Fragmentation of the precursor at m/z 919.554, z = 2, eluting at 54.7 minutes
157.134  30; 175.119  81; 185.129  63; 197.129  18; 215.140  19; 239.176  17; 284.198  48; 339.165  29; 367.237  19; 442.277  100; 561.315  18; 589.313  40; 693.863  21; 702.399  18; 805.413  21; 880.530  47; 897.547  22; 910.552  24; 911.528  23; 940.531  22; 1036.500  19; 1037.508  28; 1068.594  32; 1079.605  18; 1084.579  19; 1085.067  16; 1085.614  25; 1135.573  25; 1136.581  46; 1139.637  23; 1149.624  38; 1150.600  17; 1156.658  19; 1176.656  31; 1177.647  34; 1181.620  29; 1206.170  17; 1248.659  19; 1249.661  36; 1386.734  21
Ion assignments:
175.119: y1 +R
1085.614: y12
1156.658: y13 +A
284.198: b3 +GLL
940.531: y10-NH3
1068.594: y12-NH3
1139.637: y13-NH3
367.237: b4-H2O
910.552: precursor-H2O^2
Best hit: GLLTLALAGAGAAGTVAVRR, 60% / something else, 40%
Neutral mass: 1837.093 Da

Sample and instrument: The sample was sourced from Frankia alni ACN14a. The proteins were cleaved with trypsin. The spectra were recorded on Q Exactive.